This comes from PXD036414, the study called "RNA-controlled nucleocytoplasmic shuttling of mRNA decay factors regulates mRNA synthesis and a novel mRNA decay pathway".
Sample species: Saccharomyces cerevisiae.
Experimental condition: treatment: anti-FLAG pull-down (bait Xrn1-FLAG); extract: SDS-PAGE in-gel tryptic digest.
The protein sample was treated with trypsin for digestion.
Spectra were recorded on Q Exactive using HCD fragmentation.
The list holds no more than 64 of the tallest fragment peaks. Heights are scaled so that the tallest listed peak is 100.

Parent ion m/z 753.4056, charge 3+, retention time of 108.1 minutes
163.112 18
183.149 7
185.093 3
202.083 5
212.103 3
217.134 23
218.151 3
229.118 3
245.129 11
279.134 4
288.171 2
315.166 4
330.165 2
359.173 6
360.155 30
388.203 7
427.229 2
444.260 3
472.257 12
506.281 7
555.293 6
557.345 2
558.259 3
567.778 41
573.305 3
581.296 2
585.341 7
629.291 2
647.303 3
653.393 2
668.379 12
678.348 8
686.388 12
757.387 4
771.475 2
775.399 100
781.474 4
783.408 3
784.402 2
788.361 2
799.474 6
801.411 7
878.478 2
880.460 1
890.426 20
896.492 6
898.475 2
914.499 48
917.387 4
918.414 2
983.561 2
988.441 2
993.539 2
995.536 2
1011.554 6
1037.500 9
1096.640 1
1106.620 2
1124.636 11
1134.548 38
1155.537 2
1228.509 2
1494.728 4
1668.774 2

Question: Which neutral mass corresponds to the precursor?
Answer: 2257.195 Da, calculated as (m/z − 1.00728) × 3.

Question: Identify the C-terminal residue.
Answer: K, that is, lysine.

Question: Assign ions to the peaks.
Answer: 218.151 = y2 +AK, 581.296 = y5 +SFE, 678.348 = y6 +P, 775.399 = y7 +P, 388.203 = y7²⁺, 890.426 = y8 +D, 1037.500 = y9 +F, 1134.548 = y10 +P, 567.778 = y10²⁺, 472.257 = b4, 585.341 = b5 +L, 686.388 = b6 +T, 799.474 = b7 +I, 914.499 = b8 +D, 1011.554 = b9 +P, 1124.636 = b10 +I, 330.165 = y3-NH3, 757.387 = y7-H2O, 668.379 = b6-H2O, 896.492 = b8-H2O, 993.539 = b9-H2O, 1106.620 = b10-H2O, 183.149 = a2, 444.260 = a4, 557.345 = a5, 771.475 = a7, 983.561 = a9, 1096.640 = a10, 185.093 = PS internal, 212.103 = PN internal, 217.134 = PF-CO internal, 229.118 = ID internal, 245.129 = PF internal, 359.173 = PNF internal, 360.155 = PFD internal, 558.259 = PPSFE internal, 573.305 = PNFLT internal, 629.291 = PPSFEA internal

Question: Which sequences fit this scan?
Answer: IPNFLTIDPIPFDPPSFEAK
Estimated probability: 90%

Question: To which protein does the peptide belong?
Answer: RNA polymerase-associated protein LEO1 (LEO1, P38439), residues 173 to 192.

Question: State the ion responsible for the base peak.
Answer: It is y7 at m/z 775.399: the last 7 residues (PPSFEAK), charge 1+.

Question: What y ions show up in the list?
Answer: y2, y5, y6, y7, y8, y9 and y10.

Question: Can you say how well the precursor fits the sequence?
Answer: +12.3 ppm, based on a calculated m/z of 753.3963.